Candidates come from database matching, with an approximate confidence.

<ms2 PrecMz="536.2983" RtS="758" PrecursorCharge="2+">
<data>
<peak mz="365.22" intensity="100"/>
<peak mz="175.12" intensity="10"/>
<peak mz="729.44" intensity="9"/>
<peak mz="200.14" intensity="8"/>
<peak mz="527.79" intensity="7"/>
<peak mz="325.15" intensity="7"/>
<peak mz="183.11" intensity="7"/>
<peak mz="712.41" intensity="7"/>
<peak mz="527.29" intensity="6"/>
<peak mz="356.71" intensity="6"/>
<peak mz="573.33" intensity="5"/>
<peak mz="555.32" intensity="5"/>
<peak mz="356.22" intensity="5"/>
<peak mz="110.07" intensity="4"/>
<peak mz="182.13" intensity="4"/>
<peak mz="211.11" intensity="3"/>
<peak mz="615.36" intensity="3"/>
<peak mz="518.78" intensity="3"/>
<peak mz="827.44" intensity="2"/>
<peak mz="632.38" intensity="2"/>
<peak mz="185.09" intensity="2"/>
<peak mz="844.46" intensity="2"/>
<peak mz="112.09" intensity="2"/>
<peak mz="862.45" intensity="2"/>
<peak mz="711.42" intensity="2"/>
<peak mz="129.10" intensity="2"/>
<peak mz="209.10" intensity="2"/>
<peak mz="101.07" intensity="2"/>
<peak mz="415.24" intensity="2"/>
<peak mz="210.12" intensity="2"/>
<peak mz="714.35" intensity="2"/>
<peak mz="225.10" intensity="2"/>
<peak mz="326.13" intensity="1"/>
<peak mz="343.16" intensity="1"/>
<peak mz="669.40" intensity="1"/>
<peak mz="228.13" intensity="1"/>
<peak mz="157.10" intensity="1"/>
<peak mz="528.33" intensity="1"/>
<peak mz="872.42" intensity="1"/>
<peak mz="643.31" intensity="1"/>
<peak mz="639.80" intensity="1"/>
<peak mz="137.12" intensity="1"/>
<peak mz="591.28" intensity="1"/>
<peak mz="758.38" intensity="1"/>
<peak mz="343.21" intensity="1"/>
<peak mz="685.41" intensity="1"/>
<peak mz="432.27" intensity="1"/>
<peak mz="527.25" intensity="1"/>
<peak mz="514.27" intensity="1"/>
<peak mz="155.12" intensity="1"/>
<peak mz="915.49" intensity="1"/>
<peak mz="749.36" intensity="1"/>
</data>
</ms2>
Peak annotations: 175.12 -> y1+ +R | 432.27 -> y3+ +TR | 632.38 -> y5+ +SI | 729.44 -> y6+ +P | 365.22 -> y6++ | 844.46 -> y7+ +D | 228.13 -> b2+ +QV | 343.16 -> b3+ +D | 415.24 -> y3-NH3+ | 528.33 -> y4-NH3+ | 615.36 -> y5-NH3+ | 711.42 -> y6-H2O+ | 712.41 -> y6-NH3+ | 356.22 -> y6-H2O++ | 356.71 -> y6-NH3++ | 827.44 -> y7-NH3+ | 210.12 -> b2-H2O+ | 211.11 -> b2-NH3+ | 325.15 -> b3-H2O+ | 326.13 -> b3-NH3+ | 101.07 -> a1+ | 200.14 -> a2+ | 527.29 -> prec-H2O++ | 527.79 -> prec-NH3++ | 157.10 -> internal-PS-CO | 185.09 -> internal-PS | 555.32 -> internal-PSITR | 112.09 -> imm. R-NH3
Putative IDs:
* QVDPSITRR, secure
Matched intensity: 81%
Species: Homo sapiens
Measured neutral mass: 1070.582 Da
Order not fixed by the main ion series: Q1-V2, S5-I6, T7-R8

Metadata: The sample derives from Homo sapiens. Recorded for this sample: strain: HEK293; material: cells; extract: total proteome; method: SILAC labelling; fraction: 09. The digest was prepared with trypsin. The data were collected using HCD fragmentation.